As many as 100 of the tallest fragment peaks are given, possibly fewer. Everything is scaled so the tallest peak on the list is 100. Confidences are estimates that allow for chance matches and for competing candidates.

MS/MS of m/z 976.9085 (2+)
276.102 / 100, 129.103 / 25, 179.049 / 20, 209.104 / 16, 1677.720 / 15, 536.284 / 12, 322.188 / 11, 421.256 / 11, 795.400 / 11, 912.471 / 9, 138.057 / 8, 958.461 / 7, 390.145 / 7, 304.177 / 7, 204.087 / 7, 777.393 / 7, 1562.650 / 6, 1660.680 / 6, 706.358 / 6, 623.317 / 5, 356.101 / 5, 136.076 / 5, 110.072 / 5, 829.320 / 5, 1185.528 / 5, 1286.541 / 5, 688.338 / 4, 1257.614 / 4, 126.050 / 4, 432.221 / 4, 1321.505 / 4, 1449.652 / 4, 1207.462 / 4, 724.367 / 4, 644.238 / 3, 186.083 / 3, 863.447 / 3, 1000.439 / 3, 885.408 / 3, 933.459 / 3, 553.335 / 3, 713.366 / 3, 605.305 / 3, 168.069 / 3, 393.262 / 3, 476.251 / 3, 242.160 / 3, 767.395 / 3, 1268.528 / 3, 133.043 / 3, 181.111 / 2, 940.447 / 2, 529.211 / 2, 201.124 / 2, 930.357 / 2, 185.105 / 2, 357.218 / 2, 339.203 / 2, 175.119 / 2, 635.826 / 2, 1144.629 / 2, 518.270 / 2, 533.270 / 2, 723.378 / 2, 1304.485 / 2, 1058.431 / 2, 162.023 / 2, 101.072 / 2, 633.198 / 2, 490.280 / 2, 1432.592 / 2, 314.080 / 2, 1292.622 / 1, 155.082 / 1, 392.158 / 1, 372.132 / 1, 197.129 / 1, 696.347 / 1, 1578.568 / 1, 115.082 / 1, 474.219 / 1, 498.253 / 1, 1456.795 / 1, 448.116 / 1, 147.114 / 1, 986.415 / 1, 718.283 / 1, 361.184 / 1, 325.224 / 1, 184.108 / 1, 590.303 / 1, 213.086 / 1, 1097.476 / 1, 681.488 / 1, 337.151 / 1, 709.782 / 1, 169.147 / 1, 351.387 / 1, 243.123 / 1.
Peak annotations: [(276.102, "y2+"), (179.049, "y1+"), (1677.720, "b15+"), (390.145, "y3+"), (1660.680, "b15-NH3+"), (136.076, "imm. Y"), (1185.528, "b11+"), (644.238, "PVC(cam)GDD internal"), (1000.439, "b9+"), (885.408, "b8+"), (553.335, "b5+"), (713.366, "b6+"), (133.043, "imm. C(cam)"), (529.211, "PVC(cam)GD internal"), (201.124, "a2+"), (357.218, "b3+"), (339.203, "b3-H2O+"), (101.072, "imm. Q"), (392.158, "YNN internal"), (372.132, "y3-H2O+"), (448.116, "C(cam)GDD internal"), (325.224, "KPV internal")]
Matches:
1. DLKPVC(cam)GDDGQTYNNPC(cam) [0.99]
Mods: carbamidomethylation on C6 and carbamidomethylation on C17
Formula: C79H121N23O31S2
Calculated monoisotopic mass: 1951.8040 Da
Share of listed intensity explained: 40%
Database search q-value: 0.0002
Protein match: Serine protease inhibitor Kazal-type 5 (SPINK5, Q9NQ38)
Residues: 1009-1025
Taxon: Homo sapiens

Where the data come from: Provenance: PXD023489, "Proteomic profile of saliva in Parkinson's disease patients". Taxonomy: Homo sapiens. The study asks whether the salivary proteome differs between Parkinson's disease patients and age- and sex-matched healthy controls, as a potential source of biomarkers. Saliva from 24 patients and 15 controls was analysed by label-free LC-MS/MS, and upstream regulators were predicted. The sample: material: saliva. The peptides result from digestion with trypsin. MS used: Q Exactive.